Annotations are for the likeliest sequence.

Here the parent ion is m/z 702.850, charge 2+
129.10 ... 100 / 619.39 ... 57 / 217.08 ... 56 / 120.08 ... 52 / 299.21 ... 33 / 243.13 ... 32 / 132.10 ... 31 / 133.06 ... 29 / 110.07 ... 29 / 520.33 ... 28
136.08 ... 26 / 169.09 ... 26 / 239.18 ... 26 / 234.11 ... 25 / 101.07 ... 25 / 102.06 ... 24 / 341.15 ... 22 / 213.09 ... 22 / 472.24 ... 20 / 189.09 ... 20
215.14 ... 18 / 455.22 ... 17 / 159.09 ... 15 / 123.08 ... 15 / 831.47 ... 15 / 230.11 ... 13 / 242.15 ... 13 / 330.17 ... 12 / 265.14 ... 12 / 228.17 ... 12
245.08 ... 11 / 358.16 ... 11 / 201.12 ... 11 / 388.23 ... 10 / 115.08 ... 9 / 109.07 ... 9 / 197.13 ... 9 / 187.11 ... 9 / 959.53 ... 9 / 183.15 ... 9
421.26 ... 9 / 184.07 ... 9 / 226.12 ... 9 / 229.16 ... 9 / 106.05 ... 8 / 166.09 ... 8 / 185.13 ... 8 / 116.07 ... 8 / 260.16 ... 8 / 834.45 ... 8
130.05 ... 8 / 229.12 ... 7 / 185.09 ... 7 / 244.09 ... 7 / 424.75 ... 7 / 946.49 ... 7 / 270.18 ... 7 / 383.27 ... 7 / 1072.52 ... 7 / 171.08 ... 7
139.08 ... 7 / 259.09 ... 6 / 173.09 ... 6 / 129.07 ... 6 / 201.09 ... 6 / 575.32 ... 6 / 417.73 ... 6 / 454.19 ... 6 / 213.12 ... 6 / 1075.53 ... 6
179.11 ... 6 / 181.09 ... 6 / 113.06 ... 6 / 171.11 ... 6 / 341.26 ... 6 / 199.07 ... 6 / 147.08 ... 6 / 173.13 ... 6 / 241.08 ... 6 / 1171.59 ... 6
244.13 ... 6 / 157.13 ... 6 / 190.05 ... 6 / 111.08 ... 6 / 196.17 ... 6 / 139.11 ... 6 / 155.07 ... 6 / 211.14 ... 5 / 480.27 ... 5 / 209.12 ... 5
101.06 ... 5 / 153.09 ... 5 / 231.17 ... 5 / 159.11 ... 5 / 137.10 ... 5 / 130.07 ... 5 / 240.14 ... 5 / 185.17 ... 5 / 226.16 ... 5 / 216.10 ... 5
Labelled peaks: 217.08: b2 | 133.06: y1 | 234.11: y2 | 102.06: imm(E) | 189.09: a2 | 330.17: b3 | 946.49: y8 | 1072.52: b9 | 575.32: y5 | 1075.53: y9 | 199.07: b2-18 | 1171.59: b10 | 216.10: y2-18
Peptide candidates:
1. SELEEELKNVTN (high, 90%)
Molecular formula: C58H97N15O25
Calculated mass: 1403.6780 Da
Intensity explained: 16%
Protein: Tropomyosin alpha-3 chain (Tpm3, P21107)
Residues: 192-203
Neutral mass: 1403.685 Da
Order taken from the database: S1-E2, E5-L7, K8-N9

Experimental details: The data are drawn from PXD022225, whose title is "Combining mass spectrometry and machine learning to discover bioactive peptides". The sample was sourced from Mus musculus. Sample conditions: material: brain; strain: C57BL/KS; genotype: Lepr db/+; health: lean control; time: age 15 weeks. The workflow contained no protease digestion step. Note that fragmentation was by HCD.